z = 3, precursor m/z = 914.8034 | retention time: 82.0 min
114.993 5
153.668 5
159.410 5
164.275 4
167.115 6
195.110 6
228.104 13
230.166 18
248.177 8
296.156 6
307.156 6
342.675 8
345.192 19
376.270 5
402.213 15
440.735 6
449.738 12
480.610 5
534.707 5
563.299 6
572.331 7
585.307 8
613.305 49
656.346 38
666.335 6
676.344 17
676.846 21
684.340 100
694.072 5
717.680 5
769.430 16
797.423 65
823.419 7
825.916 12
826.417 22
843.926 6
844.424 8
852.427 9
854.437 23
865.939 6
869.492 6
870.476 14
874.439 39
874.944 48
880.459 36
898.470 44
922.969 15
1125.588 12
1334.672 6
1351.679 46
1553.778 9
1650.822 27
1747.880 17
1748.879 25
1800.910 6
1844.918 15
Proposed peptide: not identified

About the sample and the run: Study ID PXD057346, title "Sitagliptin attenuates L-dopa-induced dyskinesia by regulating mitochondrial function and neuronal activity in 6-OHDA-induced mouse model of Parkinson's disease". Sampled organism(s): Mus musculus. Sample conditions: run type: fraction series; material: striatum; mixed conditions: vehicle + L-dopa and sitagliptin + L-dopa; fraction: fraction 01. The protein sample was treated with trypsin for digestion. Data were collected with HCD fragmentation on Orbitrap Exploris 240.